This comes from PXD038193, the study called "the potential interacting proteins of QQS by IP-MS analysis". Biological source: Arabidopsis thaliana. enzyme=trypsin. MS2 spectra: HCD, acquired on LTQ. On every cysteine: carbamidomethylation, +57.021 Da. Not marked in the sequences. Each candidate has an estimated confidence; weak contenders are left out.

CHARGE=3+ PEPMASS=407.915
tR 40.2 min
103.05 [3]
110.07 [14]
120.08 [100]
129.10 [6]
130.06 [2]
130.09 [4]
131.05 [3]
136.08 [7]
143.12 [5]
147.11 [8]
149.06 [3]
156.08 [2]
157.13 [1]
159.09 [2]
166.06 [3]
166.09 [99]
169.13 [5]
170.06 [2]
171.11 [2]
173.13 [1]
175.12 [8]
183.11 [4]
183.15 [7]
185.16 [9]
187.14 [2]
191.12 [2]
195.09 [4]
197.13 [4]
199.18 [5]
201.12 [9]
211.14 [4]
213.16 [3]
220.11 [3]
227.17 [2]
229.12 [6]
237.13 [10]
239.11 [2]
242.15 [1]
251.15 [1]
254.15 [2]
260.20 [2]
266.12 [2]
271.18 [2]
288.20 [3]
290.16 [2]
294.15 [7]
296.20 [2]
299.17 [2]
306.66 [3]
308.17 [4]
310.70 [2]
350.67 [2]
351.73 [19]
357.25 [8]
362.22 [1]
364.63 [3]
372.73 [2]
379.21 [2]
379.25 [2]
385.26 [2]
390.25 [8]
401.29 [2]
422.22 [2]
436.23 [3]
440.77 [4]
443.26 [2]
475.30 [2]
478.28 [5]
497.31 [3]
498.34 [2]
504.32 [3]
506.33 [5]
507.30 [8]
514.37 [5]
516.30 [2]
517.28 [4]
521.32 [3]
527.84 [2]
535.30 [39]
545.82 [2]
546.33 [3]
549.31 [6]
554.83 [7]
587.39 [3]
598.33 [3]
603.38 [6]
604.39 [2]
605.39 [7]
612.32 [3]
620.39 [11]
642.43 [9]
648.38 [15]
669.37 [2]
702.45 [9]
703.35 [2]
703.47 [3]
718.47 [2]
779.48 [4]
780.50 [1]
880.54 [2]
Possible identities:
1. LDLTHQILLR | 90%
Modifications: none
Monoisotopic mass: 1220.7241 Da
Bonds covered: 9 of 9
Observed mass: 1220.723 Da
What each peak is: 175.12 (y1); 288.20 (y2); 401.29 (y3); 514.37 (y4); 642.43 (y5); 779.48 (y6); 390.25 (y6++); 880.54 (y7); 440.77 (y7++); 497.31 (y8++); 554.83 (y9++); 229.12 (b2); 271.18 (y2-NH3); 545.82 (y9-H2O++); 201.12 (a2); 110.07 (imm H)